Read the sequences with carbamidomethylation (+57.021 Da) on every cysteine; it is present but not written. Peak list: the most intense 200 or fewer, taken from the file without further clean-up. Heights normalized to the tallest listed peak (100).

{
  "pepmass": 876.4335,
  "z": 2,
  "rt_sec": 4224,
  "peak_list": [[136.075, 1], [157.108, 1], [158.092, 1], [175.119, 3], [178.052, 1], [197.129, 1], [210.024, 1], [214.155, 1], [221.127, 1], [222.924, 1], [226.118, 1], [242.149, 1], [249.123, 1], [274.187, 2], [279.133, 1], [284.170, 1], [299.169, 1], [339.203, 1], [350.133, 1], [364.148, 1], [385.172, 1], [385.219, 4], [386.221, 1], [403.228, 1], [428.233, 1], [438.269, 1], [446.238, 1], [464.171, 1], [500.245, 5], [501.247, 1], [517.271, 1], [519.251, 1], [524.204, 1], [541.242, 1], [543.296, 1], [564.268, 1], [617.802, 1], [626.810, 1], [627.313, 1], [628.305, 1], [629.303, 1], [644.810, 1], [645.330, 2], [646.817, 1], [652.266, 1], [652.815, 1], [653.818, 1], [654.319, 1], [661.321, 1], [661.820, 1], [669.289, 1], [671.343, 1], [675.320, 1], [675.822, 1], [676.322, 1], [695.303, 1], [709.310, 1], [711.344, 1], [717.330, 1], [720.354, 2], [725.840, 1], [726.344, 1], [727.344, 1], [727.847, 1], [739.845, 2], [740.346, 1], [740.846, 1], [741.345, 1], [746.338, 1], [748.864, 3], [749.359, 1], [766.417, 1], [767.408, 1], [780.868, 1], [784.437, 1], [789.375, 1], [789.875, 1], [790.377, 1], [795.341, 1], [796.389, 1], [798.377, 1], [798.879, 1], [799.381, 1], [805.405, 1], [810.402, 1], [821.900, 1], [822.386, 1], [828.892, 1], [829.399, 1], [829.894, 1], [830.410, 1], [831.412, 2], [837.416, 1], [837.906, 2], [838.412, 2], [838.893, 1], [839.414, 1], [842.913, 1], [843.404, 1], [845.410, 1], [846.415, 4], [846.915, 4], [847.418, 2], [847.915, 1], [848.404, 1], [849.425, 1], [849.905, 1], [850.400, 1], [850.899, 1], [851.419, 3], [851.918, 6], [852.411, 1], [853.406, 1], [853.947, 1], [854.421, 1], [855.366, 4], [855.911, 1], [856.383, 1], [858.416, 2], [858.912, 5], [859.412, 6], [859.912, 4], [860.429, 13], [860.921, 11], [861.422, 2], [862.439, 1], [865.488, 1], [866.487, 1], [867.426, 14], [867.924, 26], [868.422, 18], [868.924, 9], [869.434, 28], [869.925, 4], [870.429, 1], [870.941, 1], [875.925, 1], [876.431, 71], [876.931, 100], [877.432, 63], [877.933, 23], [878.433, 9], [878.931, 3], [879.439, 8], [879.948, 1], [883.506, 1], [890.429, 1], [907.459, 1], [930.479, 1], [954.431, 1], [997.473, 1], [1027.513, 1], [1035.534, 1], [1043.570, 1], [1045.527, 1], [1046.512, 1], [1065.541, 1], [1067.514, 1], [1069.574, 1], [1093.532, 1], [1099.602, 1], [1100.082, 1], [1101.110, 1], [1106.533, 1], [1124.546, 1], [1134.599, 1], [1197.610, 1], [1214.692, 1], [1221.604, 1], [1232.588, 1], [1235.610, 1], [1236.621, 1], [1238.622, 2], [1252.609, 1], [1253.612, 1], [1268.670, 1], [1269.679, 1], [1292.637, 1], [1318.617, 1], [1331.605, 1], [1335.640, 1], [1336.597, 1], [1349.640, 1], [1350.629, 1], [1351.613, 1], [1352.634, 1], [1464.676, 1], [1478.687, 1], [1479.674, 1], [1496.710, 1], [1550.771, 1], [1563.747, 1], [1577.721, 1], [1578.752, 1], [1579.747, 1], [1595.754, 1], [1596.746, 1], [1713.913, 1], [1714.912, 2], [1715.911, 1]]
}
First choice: no confident match
Precursor neutral mass: 1750.852 Da

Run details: Sample source (organism): Synechocystis sp. PCC 6803 substr. GT-S. Sample conditions: treatment: BS3 chemical cross-linking. Proteolysis was carried out with trypsin. Note that the instrument was Q Exactive HF.